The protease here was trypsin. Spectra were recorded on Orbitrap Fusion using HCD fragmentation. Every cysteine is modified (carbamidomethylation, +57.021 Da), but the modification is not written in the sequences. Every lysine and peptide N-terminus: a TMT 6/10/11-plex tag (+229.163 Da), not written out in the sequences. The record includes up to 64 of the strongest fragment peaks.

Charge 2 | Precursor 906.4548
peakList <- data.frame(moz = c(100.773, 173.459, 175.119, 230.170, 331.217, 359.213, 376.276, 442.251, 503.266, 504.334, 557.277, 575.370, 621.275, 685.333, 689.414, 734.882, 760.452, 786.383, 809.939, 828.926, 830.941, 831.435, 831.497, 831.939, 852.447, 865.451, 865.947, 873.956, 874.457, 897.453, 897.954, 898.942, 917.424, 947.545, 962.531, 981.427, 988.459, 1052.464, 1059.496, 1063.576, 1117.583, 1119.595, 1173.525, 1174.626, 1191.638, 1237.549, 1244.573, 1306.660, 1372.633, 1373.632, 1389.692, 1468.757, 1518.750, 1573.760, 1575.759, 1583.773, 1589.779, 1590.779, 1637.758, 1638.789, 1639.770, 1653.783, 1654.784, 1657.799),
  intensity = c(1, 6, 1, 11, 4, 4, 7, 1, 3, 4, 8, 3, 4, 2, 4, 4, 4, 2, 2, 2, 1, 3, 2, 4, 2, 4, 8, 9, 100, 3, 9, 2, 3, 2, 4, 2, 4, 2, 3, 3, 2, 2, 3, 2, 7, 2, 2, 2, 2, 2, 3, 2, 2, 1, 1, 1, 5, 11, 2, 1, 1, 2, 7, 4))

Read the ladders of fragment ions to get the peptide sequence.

Precursor: m/z 906.4548; charge: 2+; neutral mass: 1810.895 Da.

y-ion ladder, read starting at the C-terminus, from H2O plus a proton (19.018):
y1 376.276: +357.258 = K(+229.16)
y2 504.334: +128.058 = Q
y3 575.370: +71.036 = A
y4 689.414: +114.044 = N
y5 760.452: +71.038 = A
y6 831.497: +71.045 = A
y7 962.531: +131.034 = M
y8 1063.576: +101.045 = T
y9 1191.638: +128.062 = Q
y10 1306.660: +115.022 = D
Delta mass, final y ion to intact peptide (MH+): 505.24 = a gap consistent with E + M(+15.99), after taking off the terminal +229.16

For the b series, read from the N-terminus and start from a proton (1.007):
b1 359.213: +358.206 = E with the terminal +229.16
b3 621.275: +262.062 = a gap consistent with D + M(+15.99), or M + M
b 981.427: +360.152 = a gap that this step does not resolve
b 1052.464: +71.037 = A
b 1237.549: +185.085 = a gap consistent with A + N, or G + Q
Gap from the last b ion to MH+ - H2O: 556.34 = a gap that this step does not resolve

Joining the ladders at b 359.213 and y 1306.660: 147.04 = M(+15.99)

matched_peptide = EM(+15.99)DQTMAANAQK; calculated_mass = 1810.896 Da.

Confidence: 0.99
Peak assignments:
874.457 → precursor-CH4SO^2
230.170 → intact tag
557.277 → b3-CH4SO
1191.638 → y9
376.276 → y1
359.213 → b1
988.459 → b7-CH4SO
621.275 → b3
962.531 → y7
689.414 → y4
760.452 → y5
331.217 → a1
504.334 → y2
1059.496 → b8-CH4SO
575.370 → y3
1063.576 → y8
917.424 → b6-CH4SO
897.453 → precursor-H2O^2
1389.692 → y11-CH4SO
831.497 → y6
786.383 → b5-CH4SO
1306.660 → y10
981.427 → b6
685.333 → b4-CH4SO
1052.464 → b7
1244.573 → b10-CH4SO
1373.632 → b11-CH4SO+i
1372.633 → b11-CH4SO
1237.549 → b9
442.251 → b2-CH4SO